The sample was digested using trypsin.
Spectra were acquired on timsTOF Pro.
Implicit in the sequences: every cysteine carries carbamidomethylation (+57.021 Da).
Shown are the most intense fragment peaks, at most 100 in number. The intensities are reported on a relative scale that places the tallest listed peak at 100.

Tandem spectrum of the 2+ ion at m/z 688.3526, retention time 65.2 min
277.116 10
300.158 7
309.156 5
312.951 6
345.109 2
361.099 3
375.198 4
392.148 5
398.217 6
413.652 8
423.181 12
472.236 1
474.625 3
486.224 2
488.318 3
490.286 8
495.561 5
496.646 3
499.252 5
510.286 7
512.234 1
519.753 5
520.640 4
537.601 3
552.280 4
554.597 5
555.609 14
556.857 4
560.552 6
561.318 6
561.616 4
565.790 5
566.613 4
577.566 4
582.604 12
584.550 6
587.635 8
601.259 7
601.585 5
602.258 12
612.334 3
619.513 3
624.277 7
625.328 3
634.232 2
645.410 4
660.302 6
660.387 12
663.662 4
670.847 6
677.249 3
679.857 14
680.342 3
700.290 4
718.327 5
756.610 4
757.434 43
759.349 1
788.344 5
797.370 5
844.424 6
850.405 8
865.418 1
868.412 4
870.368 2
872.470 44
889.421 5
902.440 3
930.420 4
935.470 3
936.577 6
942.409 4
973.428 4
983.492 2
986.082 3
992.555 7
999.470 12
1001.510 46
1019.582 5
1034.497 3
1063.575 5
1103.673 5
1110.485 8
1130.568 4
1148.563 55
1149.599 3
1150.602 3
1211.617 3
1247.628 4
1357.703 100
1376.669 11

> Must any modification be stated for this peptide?
None to report.

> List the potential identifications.
1) QVFEDPVAELTK	0.99

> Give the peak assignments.
490.286 (y4+), 561.318 (y5+), 660.387 (y6+), 757.434 (y7+), 872.470 (y8+), 1001.510 (y9+), 1148.563 (y10+), 1247.628 (y11+), 375.198 (b3+), 983.492 (y9-H2O+), 1130.568 (y10-H2O+), 565.790 (y10-H2O++), 486.224 (b4-H2O+), 601.259 (b5-H2O+), 797.370 (b7-H2O+), 868.412 (b8-H2O+), 1211.617 (b11-H2O+), 679.857 (parent-NH3++), 510.286 (internal PVAEL)

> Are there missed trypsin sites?
None.

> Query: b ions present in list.
b3.

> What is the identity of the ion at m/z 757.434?
m/z: 757.434 | Ion: y7+ | Description: the last 7 residues (PVAELTK), charge 1+

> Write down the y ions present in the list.
y4, y5, y6, y7, y8, y9, y10 and y11.